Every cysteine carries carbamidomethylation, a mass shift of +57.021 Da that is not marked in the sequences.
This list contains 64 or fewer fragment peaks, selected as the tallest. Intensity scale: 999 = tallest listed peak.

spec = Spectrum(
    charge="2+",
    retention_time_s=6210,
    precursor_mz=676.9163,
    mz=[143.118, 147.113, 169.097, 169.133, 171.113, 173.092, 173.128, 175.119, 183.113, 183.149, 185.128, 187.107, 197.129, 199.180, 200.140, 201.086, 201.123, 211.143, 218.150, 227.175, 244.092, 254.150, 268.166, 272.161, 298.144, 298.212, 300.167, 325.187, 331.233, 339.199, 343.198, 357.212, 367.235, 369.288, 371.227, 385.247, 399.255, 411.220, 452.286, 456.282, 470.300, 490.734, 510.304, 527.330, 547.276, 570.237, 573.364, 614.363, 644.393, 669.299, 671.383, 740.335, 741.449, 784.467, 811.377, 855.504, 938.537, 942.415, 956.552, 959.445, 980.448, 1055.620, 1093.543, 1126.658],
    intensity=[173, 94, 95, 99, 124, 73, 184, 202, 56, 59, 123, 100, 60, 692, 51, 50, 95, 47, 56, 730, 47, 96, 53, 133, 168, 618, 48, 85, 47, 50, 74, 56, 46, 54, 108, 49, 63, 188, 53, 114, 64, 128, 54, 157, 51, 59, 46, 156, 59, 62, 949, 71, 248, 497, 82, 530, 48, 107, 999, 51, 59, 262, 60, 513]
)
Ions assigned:
| m/z | ion |
|---|---|
| 143.118 | internal-AV-CO |
| 171.113 | internal-AV |
| 173.092 | internal-TA |
| 173.128 | internal-VT-CO |
| 175.119 | y1 |
| 183.113 | internal-VT-H2O |
| 183.149 | internal-PL-CO |
| 185.128 | internal-IA |
| 199.180 | a2 |
| 201.123 | internal-VT |
| 211.143 | internal-PL |
| 227.175 | b2 |
| 254.150 | internal-AVT-H2O |
| 272.161 | internal-AVT |
| 298.212 | b3 |
| 300.167 | y3-NH3 |
| 343.198 | internal-AVTA |
| 385.247 | internal-IAVT |
| 510.304 | y5-NH3 |
| 527.330 | y5 |
| 614.363 | y6 |
| 671.383 | y7 |
| 784.467 | y8 |
| 855.504 | y9 |
| 938.537 | y10-H2O |
| 956.552 | y10 |
| 1055.620 | y11 |
| 1126.658 | y12 |
Top hit: LIAVTALGSPLAAR
Match probability: 99%
Modifications: none
Molecular formula: C61H109N17O17
Calculated monoisotopic mass: 1351.8187 Da
Precursor mass error: -0.5 ppm
Backbone bonds with an ion: 9 of 13
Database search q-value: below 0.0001
Source protein: Transcriptional regulator of the RpiR family (Rmet_4771, Q1LDZ3)
Position in protein: 212-225
Measured neutral mass: 1351.818 Da
Further peaks fit a co-eluting peptide: DVAM[+15.9949]HVAAMKPVSLSADQVPAELIAK, charge 4, m/z 677.61; its peaks: y1 147.113, y2 218.150, y3 331.233, b5 570.237, y5 573.364, y6 644.393, b6 669.299, b7 740.335, y7 741.449, b8 811.377, b9 942.415

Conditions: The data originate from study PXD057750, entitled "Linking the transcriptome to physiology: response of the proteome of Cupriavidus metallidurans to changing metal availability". Species: Cupriavidus metallidurans CH34. Conditions of this sample: medium: Tris-buffered mineral salt medium with sodium gluconate. Enzymatic digestion was performed using trypsin. Precursors were fragmented using HCD; instrument: Orbitrap Exploris 480.